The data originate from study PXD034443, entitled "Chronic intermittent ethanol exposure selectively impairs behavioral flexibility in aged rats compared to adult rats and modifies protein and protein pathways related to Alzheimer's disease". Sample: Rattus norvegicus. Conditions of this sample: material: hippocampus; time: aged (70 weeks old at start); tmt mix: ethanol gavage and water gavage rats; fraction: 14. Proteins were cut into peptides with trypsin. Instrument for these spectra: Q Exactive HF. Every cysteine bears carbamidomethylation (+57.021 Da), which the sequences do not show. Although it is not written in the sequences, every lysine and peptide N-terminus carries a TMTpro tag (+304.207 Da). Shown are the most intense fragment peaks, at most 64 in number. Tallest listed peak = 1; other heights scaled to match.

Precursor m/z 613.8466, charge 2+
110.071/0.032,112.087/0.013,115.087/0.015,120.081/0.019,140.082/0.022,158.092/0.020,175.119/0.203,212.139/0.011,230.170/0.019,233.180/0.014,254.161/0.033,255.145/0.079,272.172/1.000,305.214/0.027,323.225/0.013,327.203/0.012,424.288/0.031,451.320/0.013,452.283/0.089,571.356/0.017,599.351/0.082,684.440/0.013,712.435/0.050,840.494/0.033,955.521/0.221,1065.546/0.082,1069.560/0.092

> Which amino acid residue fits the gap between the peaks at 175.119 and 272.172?
The match is proline (P): gap 97.053, residue mass 97.053.

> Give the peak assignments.
immonium R-NH3 112.087
immonium F 120.081
y_1-NH3+ 158.092
y_1+ 175.119
y_2-H2O+ 254.161
y_2-NH3+ 255.145
y_2+ 272.172
intact tag 305.214
a_1+ 424.288
b_1+ 452.283
a_2+ 571.356
b_2+ 599.351
a_3+ 684.440
b_3+ 712.435
b_4+ 840.494
b_5+ 955.521

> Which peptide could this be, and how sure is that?
FFLQDPR
Assignment confidence: 99%

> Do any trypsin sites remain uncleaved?
Zero.

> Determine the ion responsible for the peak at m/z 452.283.
m/z 452.283: b_1+, the first residue (F), charge 1+.